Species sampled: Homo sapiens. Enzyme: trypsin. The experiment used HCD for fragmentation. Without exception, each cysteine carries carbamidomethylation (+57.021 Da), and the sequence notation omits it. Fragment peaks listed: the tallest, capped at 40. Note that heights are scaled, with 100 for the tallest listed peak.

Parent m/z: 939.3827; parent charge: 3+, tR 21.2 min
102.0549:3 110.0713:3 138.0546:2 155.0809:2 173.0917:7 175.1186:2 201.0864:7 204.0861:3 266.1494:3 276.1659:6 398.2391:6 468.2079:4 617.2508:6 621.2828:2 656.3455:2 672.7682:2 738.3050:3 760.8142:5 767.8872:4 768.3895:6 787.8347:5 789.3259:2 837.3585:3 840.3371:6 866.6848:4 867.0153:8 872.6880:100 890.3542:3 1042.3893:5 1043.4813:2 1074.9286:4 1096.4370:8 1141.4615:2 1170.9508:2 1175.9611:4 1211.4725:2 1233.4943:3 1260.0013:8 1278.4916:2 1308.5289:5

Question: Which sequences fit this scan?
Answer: AEPPASDSENEDVNQHGSDSESEETR
P(correct): 0.99

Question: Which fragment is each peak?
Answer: y(1) +R (175.12); y(2) +T (276.17); y(5) +SEE (621.28); y(7) +SE (837.36); y(10) +GSD (1096.44); y(11) +H (1233.49); y(11)(2+) (617.25); y(13)(2+) +NQ (738.31); y(14)(2+) +V (787.83); y(19)(2+) (1074.93); y(21)(2+) +SD (1175.96); y(22)(2+) +A (1211.47); y(23)(2+) +P (1260.00); y(23)(3+) (840.34); y(24)(2+) +P (1308.53); y(24)(3+) (872.69); b(2) +AE (201.09); y(12)-17(2+) (672.77); a(2) (173.09); int PPA (266.15); int PPASD (468.21); Imm-E (102.05); Imm-H (110.07)